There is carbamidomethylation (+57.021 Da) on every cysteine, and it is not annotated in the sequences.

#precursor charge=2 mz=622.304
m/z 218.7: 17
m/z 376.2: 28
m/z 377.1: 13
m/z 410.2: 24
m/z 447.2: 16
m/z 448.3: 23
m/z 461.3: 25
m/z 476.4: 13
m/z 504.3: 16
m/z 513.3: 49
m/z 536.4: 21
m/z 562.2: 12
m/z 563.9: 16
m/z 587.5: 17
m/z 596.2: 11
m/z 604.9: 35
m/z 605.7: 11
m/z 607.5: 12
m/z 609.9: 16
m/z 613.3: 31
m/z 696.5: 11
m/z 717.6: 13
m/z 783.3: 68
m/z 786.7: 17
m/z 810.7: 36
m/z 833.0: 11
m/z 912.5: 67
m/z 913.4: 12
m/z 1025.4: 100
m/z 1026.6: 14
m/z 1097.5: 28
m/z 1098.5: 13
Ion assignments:
461.3,b4+
504.3,y8-H2O++
513.3,y8++
536.4,y4+
613.3,precursor-H2O++
696.5,y5+
783.3,y6+
912.5,y7+
913.4,y7+ iso1
1025.4,y8+
1026.6,y8+ iso1
1097.5,b9+
1098.5,b9+ iso1
Proposed peptide: AFLESCEFIK (firm)
Modifications: only the fixed ones | Formula: C57H86N12O17S | Calculated monoisotopic mass: 1242.5955 Da | Share of listed intensity explained: 57% | Observed mass: 1242.593 Da | Order taken from the database: A1-F2, E7-I9

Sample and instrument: This sample is of Oryza sativa origin. Sample conditions: material: undifferentiated cultured cells; extract: tryptic digest. The protease here was trypsin. Data were collected on LTQ Orbitrap. Expect fragment mass errors of up to 0.5 m/z.